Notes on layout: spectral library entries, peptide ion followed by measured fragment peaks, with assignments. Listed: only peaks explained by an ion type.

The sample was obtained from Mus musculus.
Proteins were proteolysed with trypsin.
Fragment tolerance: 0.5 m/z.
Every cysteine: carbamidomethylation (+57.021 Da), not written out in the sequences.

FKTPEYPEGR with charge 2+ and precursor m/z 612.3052
mass=276.14;height=30.6 <b2>, mass=359.20;height=11.2 <b3-H2O>, mass=377.25;height=25.0 <b3>, mass=458.34;height=6.8 <y4>, mass=474.73;height=7.8 <y8^2>, mass=538.92;height=8.1 <y9^2>, mass=585.52;height=6.8 <b5-H2O>, mass=621.34;height=6.4 <y5>, mass=847.41;height=100.0 <y7>, mass=848.45;height=32.6 <y7 isotope>,
mass=930.44;height=17.6 <y8-H2O>, mass=948.50;height=64.6 <y8>, mass=949.46;height=23.7 <y8 isotope>
ID confidence: 99%

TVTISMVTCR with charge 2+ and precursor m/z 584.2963
mass=302.17;height=11.9 <b3>, mass=335.15;height=11.9 <y2>, mass=397.25;height=23.5 <b4-H2O>, mass=436.23;height=37.3 <y3>, mass=484.39;height=65.0 <y8^2 or b5-H2O>, mass=502.46;height=10.9 <b5>, mass=535.26;height=53.4 <y4>, mass=575.31;height=100.0 <p-H2O^2>, mass=666.36;height=23.4 <y5>, mass=667.44;height=12.5 <y5 isotope>,
mass=714.41;height=13.0 <b7-H2O>, mass=753.43;height=64.5 <y6>, mass=754.38;height=22.7 <y6 isotope>, mass=866.56;height=22.2 <y7>, mass=967.53;height=74.0 <y8>, mass=968.56;height=30.0 <y8 isotope>
ID confidence: 99%